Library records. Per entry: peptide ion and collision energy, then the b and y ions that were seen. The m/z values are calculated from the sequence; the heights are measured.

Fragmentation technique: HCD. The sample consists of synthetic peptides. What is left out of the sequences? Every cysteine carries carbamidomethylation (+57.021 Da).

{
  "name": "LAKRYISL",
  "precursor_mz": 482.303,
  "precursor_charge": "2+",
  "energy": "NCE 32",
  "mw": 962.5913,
  "mz": [132.102, 185.128, 219.134, 316.698, 373.240, 390.242, 416.756, 425.761, 469.325, 632.388, 651.382, 745.472, 779.477, 832.504, 850.515],
  "intensity": [38, 20, 77, 5, 18, 25, 19, 76, 13, 46, 23, 42, 83, 15, 100],
  "label": ["y1", "b2", "y2", "b5++", "b6++", "y6++", "b7++", "y7++", "b4", "b5", "y5", "b6", "y6", "b7", "y7"]
}

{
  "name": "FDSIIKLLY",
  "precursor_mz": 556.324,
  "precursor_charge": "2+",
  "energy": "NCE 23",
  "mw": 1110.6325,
  "mz": [182.081, 263.103, 295.165, 350.135, 408.249, 409.245, 425.276, 463.219, 465.787, 536.344, 576.303, 649.428, 704.398, 762.512, 817.482, 849.544, 930.566, 964.571],
  "intensity": [95, 88, 20, 26, 4, 4, 5, 15, 13, 30, 12, 79, 4, 19, 40, 100, 93, 23],
  "label": ["y1", "b2", "y2", "b3", "y3", "b7++", "y7++", "b4", "b8++", "y4", "b5", "y5", "b6", "y6", "b7", "y7", "b8", "y8"]
}

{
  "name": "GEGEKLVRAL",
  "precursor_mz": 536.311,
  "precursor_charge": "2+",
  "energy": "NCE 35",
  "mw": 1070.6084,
  "mz": [132.102, 187.071, 203.139, 244.093, 350.247, 359.240, 373.135, 414.769, 435.246, 443.279, 458.309, 470.764, 501.230, 507.801, 571.393, 614.314, 699.488, 713.383, 828.530, 885.552],
  "intensity": [4, 44, 3, 22, 17, 21, 7, 3, 14, 40, 60, 6, 2, 10, 100, 7, 63, 3, 9, 42],
  "label": ["y1", "b2", "y2", "b3", "y6++", "y3", "b4", "y7++", "b8++", "y8++", "y4", "b9++", "b5", "y9++", "y5", "b6", "y6", "b7", "y7", "y8"]
}

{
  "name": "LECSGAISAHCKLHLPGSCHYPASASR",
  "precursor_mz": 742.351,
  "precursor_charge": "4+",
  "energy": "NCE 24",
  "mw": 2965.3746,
  "mz": [175.119, 243.134, 294.659, 403.165, 420.220, 444.720, 490.197, 513.909, 588.310, 645.288, 647.645, 693.332, 693.657, 701.830, 714.342, 731.339, 739.343, 746.021, 751.373, 783.716, 793.698, 807.395, 818.371, 826.402, 826.902, 839.414, 855.413, 902.418, 908.757, 916.451, 951.771, 1026.467, 1039.982, 1108.511, 1289.569],
  "intensity": [10, 47, 8, 18, 5, 7, 5, 5, 83, 43, 5, 14, 8, 10, 28, 13, 21, 28, 7, 25, 31, 11, 5, 36, 7, 6, 43, 5, 100, 5, 17, 6, 6, 5, 6],
  "label": ["y1", "b2", "y6++", "b3", "y4", "y8++", "b4", "y14+++", "y6", "y12++", "y17+++", "y18+++", "b19+++", "y13++", "b13++", "b7", "b20+++", "y20+++", "y7", "y21+++", "b21+++", "y22+++", "b8", "y23+++", "y15++", "b15++", "y24+++", "b25+++", "y25+++", "b17++", "y26+++", "b10", "b19++", "b20++", "y12"]
}

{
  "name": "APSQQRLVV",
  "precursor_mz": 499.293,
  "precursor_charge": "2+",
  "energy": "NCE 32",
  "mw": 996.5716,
  "mz": [118.086, 169.097, 217.155, 256.129, 334.677, 384.188, 391.219, 440.754, 463.775, 486.340, 614.398, 668.347, 742.457, 781.432, 829.489, 880.500, 926.542],
  "intensity": [7, 16, 7, 3, 11, 2, 22, 10, 63, 6, 22, 7, 26, 15, 100, 6, 12],
  "label": ["y1", "b2", "y2", "b3", "b6++", "b4", "b7++", "b8++", "y8++", "y4", "y5", "b6", "y6", "b7", "y7", "b8", "y8"]
}

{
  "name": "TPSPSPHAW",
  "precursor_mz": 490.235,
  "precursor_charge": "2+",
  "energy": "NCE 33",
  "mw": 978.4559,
  "mz": [199.108, 205.097, 276.134, 286.140, 347.669, 352.672, 383.193, 388.190, 391.185, 413.193, 439.711, 470.225, 510.246, 567.277, 597.278, 694.331, 704.336, 775.373, 781.363, 878.416],
  "intensity": [74, 31, 27, 22, 55, 35, 2, 9, 10, 24, 45, 6, 74, 5, 22, 100, 7, 3, 67, 8],
  "label": ["b2", "y1", "y2", "b3", "y6++", "b7++", "b4", "b8++", "y7++", "y3", "y8++", "b5", "y4", "b6", "y5", "y6", "b7", "b8", "y7", "y8"]
}

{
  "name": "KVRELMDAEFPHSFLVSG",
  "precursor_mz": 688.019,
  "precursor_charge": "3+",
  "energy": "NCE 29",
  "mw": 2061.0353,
  "mz": [163.071, 262.140, 379.223, 436.737, 472.255, 536.776, 610.311, 658.837, 727.366, 770.882, 843.436, 844.417, 872.466, 900.959, 943.503, 950.493, 1072.546, 1219.614],
  "intensity": [83, 5, 5, 7, 5, 7, 10, 3, 13, 24, 3, 37, 9, 100, 4, 44, 7, 7],
  "label": ["y2", "y3", "b6++", "b7++", "b8++", "b9++", "b10++", "b11++", "b12++", "b13++", "y8", "b14++", "b7", "b15++", "b8", "b16++", "b9", "b10"]
}

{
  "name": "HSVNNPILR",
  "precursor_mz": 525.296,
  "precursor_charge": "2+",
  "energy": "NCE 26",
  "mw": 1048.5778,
  "mz": [175.119, 225.098, 726.426, 825.494, 912.526],
  "intensity": [29, 57, 29, 71, 100],
  "label": ["y1", "b2", "y6", "y7", "y8"]
}

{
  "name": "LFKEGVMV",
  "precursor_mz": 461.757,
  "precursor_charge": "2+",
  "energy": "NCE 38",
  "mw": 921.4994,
  "mz": [118.086, 249.127, 261.160, 389.255, 405.217, 518.297, 575.319, 662.354, 674.387, 809.423],
  "intensity": [100, 68, 18, 7, 28, 19, 20, 46, 33, 14],
  "label": ["y1", "y2", "b2", "b3", "y4", "b4", "b5", "y6", "b6", "y7"]
}